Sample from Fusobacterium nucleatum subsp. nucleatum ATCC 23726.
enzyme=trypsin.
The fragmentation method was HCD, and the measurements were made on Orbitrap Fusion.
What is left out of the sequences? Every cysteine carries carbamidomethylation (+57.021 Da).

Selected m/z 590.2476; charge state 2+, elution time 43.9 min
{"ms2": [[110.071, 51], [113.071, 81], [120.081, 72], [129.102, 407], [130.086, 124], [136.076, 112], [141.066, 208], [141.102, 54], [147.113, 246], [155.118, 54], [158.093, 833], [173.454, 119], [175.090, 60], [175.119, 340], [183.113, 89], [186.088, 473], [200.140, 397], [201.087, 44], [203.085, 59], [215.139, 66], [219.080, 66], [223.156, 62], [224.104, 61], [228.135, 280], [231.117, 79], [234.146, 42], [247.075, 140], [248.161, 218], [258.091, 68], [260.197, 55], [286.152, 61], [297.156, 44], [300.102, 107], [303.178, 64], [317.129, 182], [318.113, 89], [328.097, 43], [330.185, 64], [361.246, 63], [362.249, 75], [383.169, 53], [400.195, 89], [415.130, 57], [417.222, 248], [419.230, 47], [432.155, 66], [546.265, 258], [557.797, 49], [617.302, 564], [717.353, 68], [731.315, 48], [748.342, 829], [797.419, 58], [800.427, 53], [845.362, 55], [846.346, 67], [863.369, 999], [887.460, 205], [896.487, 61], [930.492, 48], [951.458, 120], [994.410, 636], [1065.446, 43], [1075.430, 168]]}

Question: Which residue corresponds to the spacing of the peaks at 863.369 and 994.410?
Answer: Subtraction gives 131.041, which matches the residue mass of methionine (M) (131.040).

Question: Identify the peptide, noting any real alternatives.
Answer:
* NAMDMAENQR - near certain, 99%

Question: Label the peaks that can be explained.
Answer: 158.093 [a2] | 175.090 [internal AM-28] | 175.119 [y1] | 186.088 [b2] | 201.087 [internal AE] | 203.085 [internal AM] | 219.080 [internal MD-28] | 247.075 [internal MD] | 286.152 [y2-17] | 300.102 [b3-17] | 303.178 [y2] | 317.129 [b3] | 318.113 [internal AMD] | 400.195 [y3-17] | 415.130 [b4-17] | 417.222 [y3] | 432.155 [b4] | 546.265 [y4] | 617.302 [y5] | 731.315 [y6-17] | 748.342 [y6] | 845.362 [y7-18] | 846.346 [y7-17] | 863.369 [y7] | 994.410 [y8] | 1065.446 [y9]

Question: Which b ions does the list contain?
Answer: b2, b3 and b4.

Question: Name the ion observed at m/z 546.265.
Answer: You are looking at y4 at m/z 546.265, which corresponds to the last 4 residues (ENQR), charge 1+.

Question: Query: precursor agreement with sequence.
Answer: The error is -0.2 ppm relative to the theoretical m/z of 590.2477.